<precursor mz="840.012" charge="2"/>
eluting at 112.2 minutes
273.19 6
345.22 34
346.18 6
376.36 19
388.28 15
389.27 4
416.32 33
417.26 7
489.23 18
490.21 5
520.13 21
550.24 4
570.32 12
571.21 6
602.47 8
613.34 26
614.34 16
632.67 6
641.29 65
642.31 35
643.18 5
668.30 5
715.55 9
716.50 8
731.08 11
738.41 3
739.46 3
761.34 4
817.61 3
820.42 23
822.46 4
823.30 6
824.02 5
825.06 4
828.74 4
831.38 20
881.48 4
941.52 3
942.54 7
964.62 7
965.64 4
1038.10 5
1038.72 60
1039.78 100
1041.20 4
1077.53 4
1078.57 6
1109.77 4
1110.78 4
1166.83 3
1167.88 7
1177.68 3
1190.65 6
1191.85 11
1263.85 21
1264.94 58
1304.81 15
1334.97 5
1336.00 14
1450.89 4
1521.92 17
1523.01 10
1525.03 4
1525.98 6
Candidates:
* (tmt)-DAPGAPPELILK(tmt) [firm]
Formula: C72[13C]8H133N15[15N]2O21; Protein: Battenin (PAPYR_4760, A0ABQ8ULC4); Organism: Paratrimastix pyriformis; Neutral mass: 1678.009 Da; Stretches of unproven order: P7-E8
Peak labels:
y1 376.36
y2 489.23
y3 602.47
y4 715.55
y6 941.52
y7 1038.72
y7++ 520.13
y8 1109.77
y9 1166.83
y10 1263.85
y11 1334.97
b1 345.22
b2 416.32
b4 570.32
b5 641.29
b6 738.41
b8 964.62
b9 1077.53
b10 1190.65
b7-H2O 817.61
a2 388.28
a5 613.34
b2 isotope 417.26
y2 isotope 490.21
b4 isotope 571.21
b5 isotope 642.31
b8 isotope 965.64

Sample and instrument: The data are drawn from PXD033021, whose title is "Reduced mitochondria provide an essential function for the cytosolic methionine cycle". Organism of origin: Paratrimastix pyriformis. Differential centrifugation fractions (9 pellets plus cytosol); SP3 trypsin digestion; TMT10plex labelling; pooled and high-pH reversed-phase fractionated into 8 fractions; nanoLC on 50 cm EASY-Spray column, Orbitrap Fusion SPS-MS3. Peptides were generated by digestion with trypsin. MS instrument: Orbitrap Fusion | fragmentation: CID. The fragment scans are low resolution (about ±0.5 m/z).